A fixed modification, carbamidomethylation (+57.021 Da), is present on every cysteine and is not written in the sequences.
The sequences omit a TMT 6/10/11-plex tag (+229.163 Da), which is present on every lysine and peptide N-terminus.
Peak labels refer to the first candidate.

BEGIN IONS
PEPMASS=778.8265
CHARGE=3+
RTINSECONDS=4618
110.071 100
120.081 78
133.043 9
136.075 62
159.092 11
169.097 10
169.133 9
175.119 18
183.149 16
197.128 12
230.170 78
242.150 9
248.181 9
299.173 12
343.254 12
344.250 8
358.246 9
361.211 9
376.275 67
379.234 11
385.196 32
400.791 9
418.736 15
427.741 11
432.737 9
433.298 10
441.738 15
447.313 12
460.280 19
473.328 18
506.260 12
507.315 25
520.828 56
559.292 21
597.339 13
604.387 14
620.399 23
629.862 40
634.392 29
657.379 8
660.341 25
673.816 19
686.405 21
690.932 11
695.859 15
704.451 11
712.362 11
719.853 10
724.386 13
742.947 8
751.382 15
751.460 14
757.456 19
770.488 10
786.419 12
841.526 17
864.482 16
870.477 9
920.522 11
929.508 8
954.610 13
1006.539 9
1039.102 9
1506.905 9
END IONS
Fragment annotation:
- y1 +R, 175.119
- y6, 770.488
- y7 +A, 841.526
- y8 +L, 954.610
- y13, 1506.905
- b2^2 +KQ, 358.246
- b5^2 +LPD, 520.828
- b7^2 +VQ, 634.392
- b8^2 +L, 690.932
- tag ion, 230.170
Sequences that fit:
1) KQLPDVQLLAQQLLLR (fairly high)
Molecular formula: C101[13C]8H190N26[15N]2O27; Matched intensity: 20%; Species: Mus musculus

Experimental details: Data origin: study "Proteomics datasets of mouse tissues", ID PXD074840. Material from Mus musculus was analysed. Conditions of this sample: strain: C57BL/6N; sex: male and female mixed in TMT set. Digested with trypsin. Fragmentation: HCD; instrument: Orbitrap Exploris 240.